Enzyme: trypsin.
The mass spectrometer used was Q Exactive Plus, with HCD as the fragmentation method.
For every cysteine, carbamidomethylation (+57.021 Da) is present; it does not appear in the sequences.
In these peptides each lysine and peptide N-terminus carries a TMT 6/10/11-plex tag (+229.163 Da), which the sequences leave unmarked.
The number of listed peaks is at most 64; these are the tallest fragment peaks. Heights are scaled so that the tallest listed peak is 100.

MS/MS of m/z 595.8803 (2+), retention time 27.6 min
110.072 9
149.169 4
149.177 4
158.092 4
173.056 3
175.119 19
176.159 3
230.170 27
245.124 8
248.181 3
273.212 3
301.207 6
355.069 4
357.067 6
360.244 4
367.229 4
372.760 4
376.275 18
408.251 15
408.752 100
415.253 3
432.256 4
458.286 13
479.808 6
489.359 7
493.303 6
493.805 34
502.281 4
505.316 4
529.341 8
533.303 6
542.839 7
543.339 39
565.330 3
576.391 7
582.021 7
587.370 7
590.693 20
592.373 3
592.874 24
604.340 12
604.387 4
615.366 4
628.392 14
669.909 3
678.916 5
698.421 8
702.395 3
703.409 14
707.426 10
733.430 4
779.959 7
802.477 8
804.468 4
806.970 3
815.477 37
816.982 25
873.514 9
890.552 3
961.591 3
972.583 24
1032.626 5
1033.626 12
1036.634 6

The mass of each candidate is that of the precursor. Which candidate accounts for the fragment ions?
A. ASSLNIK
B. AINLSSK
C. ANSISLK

Chosen: C (ANSISLK). The b and y ion matches total 6 for A, 4 for B and 10 for C.

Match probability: 99%
Fragment assignments: b6 (815.477); intact tag (230.170); y1 (376.275); p-NH3²⁺ (587.370); y2 (489.359); y3 (576.391); b1 (301.207); b3 (502.281); b4 (615.366); y6 (890.552); a1 (273.212); b5 (702.395); b2 (415.253)
Likely interfering peptide: GKGDVAVVATGISR [z=3] - y1 (175.119); y4 (432.256); y5 (533.303); y6 (604.340); y7 (703.409); y8 (802.477); y9 (873.514); y10 (972.583)